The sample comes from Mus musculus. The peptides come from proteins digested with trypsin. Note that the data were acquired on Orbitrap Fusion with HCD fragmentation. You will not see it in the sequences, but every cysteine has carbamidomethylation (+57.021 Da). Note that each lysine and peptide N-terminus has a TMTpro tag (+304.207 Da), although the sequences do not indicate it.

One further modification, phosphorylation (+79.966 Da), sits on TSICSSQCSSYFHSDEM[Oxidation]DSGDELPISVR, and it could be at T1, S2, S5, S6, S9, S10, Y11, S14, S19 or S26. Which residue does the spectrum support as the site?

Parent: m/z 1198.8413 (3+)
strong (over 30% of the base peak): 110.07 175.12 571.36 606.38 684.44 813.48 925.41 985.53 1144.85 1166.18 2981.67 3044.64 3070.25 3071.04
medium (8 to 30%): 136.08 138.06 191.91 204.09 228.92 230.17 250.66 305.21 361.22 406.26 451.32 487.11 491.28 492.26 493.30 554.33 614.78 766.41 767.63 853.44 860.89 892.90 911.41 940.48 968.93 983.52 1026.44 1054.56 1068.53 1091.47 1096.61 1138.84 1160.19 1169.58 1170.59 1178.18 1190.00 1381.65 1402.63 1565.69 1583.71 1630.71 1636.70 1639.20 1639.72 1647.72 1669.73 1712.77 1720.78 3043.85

TSICSSQCSSYFHSDEM[Oxidation]DS[Phospho]GDELPISVR, modified at S19. S19, not S14, is consistent with b14^2+ at 968.93 and b15^2+ at 1026.44. Localization to S19 is in line with y5 at 571.36, y7 at 813.48 and y9 at 985.53; localization to S26 is not. Take b13^2+ at 925.41, b15^2+ at 1026.44 and b11 at 1565.69: this evidence fits S19 and not Y11.

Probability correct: 0.99
Assignments: 175.12 [y1] | 361.22 [y3] | 571.36 [y5] | 684.44 [y6] | 813.48 [y7] | 985.53 [y9] | 406.26 [b1] | 493.30 [b2] | 606.38 [b3] | 766.41 [b4] | 853.44 [b5] | 940.48 [b6] | 1068.53 [b7] | 1402.63 [b10] | 1565.69 [b11] | 1712.77 [b12] | 925.41 [b13^2+] | 968.93 [b14^2+] | 1026.44 [b15^2+] | 554.33 [y5-17] | 1054.56 [y10-98] | 1169.58 [y11-98] | 1647.72 [y15-98] | 892.90 [y16-98^2+] | 1091.47 [y19-98^2+] | 1166.18 [p-98^3+] | 110.07 [immonium H] | 136.08 [immonium Y] | 305.21 [whole tag] | 1170.59 [y11-98 13C]